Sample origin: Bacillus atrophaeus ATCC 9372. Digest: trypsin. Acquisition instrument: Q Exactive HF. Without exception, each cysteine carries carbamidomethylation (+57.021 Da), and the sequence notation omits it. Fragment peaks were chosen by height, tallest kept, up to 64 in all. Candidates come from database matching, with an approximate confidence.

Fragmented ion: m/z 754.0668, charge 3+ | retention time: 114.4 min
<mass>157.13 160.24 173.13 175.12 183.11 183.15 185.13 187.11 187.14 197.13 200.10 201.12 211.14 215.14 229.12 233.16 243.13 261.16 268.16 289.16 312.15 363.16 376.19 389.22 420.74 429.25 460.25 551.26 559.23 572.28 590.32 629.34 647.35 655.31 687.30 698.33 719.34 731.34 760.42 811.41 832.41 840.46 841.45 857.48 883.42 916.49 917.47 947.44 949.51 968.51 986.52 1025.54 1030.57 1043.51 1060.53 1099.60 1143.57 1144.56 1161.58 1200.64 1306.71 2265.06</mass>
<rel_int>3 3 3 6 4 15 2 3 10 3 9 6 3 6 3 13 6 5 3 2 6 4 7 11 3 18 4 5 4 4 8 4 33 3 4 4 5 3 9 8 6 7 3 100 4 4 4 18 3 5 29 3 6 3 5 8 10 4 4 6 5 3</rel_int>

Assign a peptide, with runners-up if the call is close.
FLQAGDSIDITIEPIGTLSNR [0.99]

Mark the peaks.
175.12 y1, 289.16 y2, 376.19 y3, 590.32 y5, 647.35 y6, 760.42 y7, 857.48 y8, 429.25 y8^2+, 986.52 y9, 1099.60 y10, 1200.64 y11, 261.16 b2, 389.22 b3, 460.25 b4, 719.34 b7, 832.41 b8, 947.44 b9, 1060.53 b10, 1161.58 b11, 629.34 y6-18, 840.46 y8-17, 420.74 y8-17^2+, 968.51 y9-18, 1043.51 b10-17, 1143.57 b11-18, 1144.56 b11-17, 233.16 a2, 173.13 int SI-28, 183.11 int SI-18, 183.15 int PI-28, 187.14 int IT-28, 197.13 int IT-18, 200.10 int QA, 201.12 int SI, 211.14 int PI, 215.14 int IT, 229.12 int ID, 243.13 int IE, 268.16 int PIG